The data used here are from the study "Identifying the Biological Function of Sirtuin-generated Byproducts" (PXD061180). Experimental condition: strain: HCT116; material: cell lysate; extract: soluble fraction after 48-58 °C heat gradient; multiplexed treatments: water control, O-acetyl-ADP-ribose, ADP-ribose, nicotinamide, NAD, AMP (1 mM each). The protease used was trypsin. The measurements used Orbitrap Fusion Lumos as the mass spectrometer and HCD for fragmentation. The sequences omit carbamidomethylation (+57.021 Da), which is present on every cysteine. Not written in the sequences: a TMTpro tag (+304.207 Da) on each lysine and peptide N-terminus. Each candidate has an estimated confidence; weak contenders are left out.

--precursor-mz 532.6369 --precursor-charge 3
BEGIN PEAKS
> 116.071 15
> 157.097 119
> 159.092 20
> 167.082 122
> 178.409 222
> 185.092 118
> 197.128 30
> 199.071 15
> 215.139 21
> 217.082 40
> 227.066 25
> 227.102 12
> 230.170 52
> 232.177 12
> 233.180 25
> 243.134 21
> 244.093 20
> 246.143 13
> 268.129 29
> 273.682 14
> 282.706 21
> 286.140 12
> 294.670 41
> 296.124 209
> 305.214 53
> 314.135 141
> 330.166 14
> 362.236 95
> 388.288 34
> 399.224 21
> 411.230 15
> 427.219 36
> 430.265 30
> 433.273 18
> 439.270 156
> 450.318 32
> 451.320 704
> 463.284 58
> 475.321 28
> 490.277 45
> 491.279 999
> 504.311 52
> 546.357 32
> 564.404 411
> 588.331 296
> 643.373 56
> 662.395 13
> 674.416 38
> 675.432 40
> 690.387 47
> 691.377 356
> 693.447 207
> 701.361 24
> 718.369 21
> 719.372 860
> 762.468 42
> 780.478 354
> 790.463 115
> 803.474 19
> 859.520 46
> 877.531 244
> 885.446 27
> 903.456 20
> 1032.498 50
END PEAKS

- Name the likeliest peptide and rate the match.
  GEPMPSELK, 0.99

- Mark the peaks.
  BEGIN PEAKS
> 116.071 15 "none"
> 157.097 119 "internal-PS-CO"
> 159.092 20 "none"
> 167.082 122 "internal-PS-H2O"
> 178.409 222 "none"
> 185.092 118 "internal-PS"
> 197.128 30 "none"
> 199.071 15 "internal-SE-H2O"
> 215.139 21 "internal-EL-CO"
> 217.082 40 "internal-SE"
> 227.066 25 "none"
> 227.102 12 "internal-EP"
> 230.170 52 "none"
> 232.177 12 "none"
> 233.180 25 "none"
> 243.134 21 "internal-EL"
> 244.093 20 "none"
> 246.143 13 "none"
> 268.129 29 "none"
> 273.682 14 "none"
> 282.706 21 "y2^2+"
> 286.140 12 "none"
> 294.670 41 "none"
> 296.124 209 "internal-PSE-H2O"
> 305.214 53 "intact tag"
> 314.135 141 "internal-PSE"
> 330.166 14 "internal-SEL"
> 362.236 95 "b1"
> 388.288 34 "none"
> 399.224 21 "none"
> 411.230 15 "none"
> 427.219 36 "internal-PSEL"
> 430.265 30 "y5-H2O^2+"
> 433.273 18 "none"
> 439.270 156 "y5^2+"
> 450.318 32 "none"
> 451.320 704 "y1"
> 463.284 58 "a2"
> 475.321 28 "none"
> 490.277 45 "none"
> 491.279 999 "b2"
> 504.311 52 "none"
> 546.357 32 "none"
> 564.404 411 "y2"
> 588.331 296 "b3"
> 643.373 56 "none"
> 662.395 13 "none"
> 674.416 38 "none"
> 675.432 40 "y3-H2O"
> 690.387 47 "none"
> 691.377 356 "a4"
> 693.447 207 "y3"
> 701.361 24 "b4-H2O"
> 718.369 21 "none"
> 719.372 860 "b4"
> 762.468 42 "y4-H2O"
> 780.478 354 "y4"
> 790.463 115 "none"
> 803.474 19 "none"
> 859.520 46 "y5-H2O"
> 877.531 244 "y5"
> 885.446 27 "b6-H2O"
> 903.456 20 "b6"
> 1032.498 50 "b7"
END PEAKS

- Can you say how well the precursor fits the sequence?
  Theoretical m/z 532.6368; mass error +0.2 ppm.

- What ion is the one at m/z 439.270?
  Identity of m/z 439.270: y5^2+ - the last 5 residues (PSELK), charge 2+.

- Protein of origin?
  Glyoxylate reductase/hydroxypyruvate reductase (GRHPR, Q9UBQ7), residues 319 to 327.

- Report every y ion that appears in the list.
  y1, y2, y3, y4 and y5.